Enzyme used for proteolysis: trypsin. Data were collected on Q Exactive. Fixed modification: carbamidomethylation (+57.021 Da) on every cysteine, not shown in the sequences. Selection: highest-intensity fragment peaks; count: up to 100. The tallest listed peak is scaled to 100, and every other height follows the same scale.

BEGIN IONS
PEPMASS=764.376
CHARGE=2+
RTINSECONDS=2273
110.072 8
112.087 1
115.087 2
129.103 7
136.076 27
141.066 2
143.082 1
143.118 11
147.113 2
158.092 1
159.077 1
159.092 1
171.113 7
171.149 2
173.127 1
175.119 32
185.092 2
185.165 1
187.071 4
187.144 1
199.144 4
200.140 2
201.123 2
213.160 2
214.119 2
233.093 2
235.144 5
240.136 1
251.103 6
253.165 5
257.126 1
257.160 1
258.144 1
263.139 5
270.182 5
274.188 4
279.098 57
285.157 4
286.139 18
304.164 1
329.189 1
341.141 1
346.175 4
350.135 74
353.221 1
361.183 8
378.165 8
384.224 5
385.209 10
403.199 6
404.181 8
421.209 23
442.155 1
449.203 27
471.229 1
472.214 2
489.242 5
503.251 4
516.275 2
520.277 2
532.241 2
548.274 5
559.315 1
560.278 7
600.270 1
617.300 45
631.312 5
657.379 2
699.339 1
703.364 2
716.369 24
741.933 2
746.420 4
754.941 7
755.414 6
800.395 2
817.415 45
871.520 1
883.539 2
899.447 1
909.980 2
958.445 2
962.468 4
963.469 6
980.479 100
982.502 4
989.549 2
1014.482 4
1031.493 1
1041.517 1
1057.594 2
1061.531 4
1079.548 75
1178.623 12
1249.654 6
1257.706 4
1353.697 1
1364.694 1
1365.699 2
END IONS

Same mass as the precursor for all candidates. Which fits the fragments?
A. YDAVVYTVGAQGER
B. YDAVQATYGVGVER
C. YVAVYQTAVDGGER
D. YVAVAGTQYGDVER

Answer: A
In terms of matched b and y ions, the counts are 16 for A, 10 for B, 5 for C and 4 for D.

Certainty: 99%
Identified fragments: Imm-R-NH3 (112.087) | Imm-Y (136.076) | AV-CO internal (143.118) | y1-NH3 (158.092) | DA-CO internal (159.077) | AV internal (171.113) | VV-CO internal (171.149) | TV-CO internal (173.127) | y1 (175.119) | DA internal (187.071) | VV internal (199.144) | TV internal (201.123) | VY-CO internal (235.144) | TVG-H2O internal (240.136) | a2 (251.103) | GAQ internal (257.126) | TVG internal (258.144) | VY internal (263.139) | AVV internal (270.182) | b2 (279.098) | DAV internal (286.139) | y2 (304.164) | b3 (350.135) | y3 (361.183) | DAVV internal (385.209) | a4 (421.209) | b4 (449.203) | y4-H2O (471.229) | y4-NH3 (472.214) | y4 (489.242) | a5 (520.277) | b5 (548.274) | y5 (560.278) | y6-NH3 (600.270) | y6 (617.300) | y7-NH3 (699.339) | y7 (716.369) | y8-NH3 (800.395) | y8 (817.415) | y9-H2O (962.468) | y9 (980.479) | y10-H2O (1061.531) | y10 (1079.548) | y11 (1178.623) | y12 (1249.654)